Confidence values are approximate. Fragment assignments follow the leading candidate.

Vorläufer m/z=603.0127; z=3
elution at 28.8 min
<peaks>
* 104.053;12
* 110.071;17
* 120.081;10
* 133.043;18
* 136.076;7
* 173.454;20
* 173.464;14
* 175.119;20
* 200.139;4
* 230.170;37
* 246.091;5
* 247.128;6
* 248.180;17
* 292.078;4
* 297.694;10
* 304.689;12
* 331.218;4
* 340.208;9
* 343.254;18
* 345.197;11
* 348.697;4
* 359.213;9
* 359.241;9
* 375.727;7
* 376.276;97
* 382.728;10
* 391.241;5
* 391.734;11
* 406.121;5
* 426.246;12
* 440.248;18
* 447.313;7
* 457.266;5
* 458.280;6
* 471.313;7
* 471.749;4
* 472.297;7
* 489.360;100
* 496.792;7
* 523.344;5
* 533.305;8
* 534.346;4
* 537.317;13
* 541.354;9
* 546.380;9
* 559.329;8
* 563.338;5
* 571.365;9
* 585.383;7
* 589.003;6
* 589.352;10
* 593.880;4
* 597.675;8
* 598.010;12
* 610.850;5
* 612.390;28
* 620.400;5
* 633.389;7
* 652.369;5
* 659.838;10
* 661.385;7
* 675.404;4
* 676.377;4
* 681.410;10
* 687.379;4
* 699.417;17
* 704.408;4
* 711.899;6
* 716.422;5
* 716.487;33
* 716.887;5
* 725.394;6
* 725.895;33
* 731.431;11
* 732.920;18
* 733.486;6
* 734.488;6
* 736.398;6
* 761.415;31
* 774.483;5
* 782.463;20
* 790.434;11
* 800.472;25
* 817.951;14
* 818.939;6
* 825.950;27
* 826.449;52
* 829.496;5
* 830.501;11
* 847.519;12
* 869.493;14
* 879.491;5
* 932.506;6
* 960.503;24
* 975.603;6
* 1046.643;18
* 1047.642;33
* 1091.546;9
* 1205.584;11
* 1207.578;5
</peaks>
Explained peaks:
376.28,y1
489.36,y2
716.49,y4
847.52,y5
343.25,b1
541.35,b3
612.39,b4
699.42,b5
800.47,b6
960.50,b7
1091.55,b8
1205.58,b9
830.50,y5-NH3
523.34,b3-H2O
681.41,b5-H2O
782.46,b6-H2O
932.51,a7
406.12,int C[Carbamidomethyl]MN
104.05,Imm-M
133.04,Imm-C(cam)
230.17,intact tag
Call: [TMT6plex]-LPTASTC[Carbamidomethyl]MNLLK[TMT6plex]
How sure: confident, 99%
Calculated monoisotopic mass: 1806.0149 Da; Intensity explained: 39%; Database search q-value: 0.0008; Residues whose order the peaks leave open: P2-T3

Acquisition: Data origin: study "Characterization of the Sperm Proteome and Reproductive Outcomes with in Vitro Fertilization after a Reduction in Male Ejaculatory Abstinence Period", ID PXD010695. Material from Homo sapiens was analysed. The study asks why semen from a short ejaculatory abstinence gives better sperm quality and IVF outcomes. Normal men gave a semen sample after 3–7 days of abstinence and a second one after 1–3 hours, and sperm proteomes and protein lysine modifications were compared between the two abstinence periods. Digestion enzyme: trypsin. The peptide ions were fragmented by HCD; the mass spectrometer was Orbitrap Fusion.